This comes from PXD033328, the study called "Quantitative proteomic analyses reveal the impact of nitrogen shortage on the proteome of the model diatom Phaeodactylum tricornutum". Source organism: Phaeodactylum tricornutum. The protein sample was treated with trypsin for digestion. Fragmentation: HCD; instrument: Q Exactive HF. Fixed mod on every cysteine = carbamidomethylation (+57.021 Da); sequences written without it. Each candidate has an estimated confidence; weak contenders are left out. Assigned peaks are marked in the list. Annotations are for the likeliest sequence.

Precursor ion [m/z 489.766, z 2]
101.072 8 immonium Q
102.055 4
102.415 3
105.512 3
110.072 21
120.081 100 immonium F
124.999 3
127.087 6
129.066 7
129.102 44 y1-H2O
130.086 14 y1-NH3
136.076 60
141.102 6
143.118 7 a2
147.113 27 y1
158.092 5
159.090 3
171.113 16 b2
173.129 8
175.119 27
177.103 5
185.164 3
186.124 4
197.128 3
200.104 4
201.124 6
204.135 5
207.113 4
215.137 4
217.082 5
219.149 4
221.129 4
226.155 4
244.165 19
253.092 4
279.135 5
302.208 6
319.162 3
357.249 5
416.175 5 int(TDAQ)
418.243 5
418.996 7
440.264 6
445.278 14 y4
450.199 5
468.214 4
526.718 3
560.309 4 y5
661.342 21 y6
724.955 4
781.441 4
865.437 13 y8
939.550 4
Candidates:
* LGFTDAQVK - 99%
Mods: none
Molecular formula: C44H71N11O14
Cleavages seen: 6 of 8
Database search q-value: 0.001
From protein: Uncharacterized protein (PTTT1_LOCUS15101, A0A8J9S423)
Residues: 71-79
Precursor neutral mass: 977.517 Da
Residues the ladder does not order: A6-V8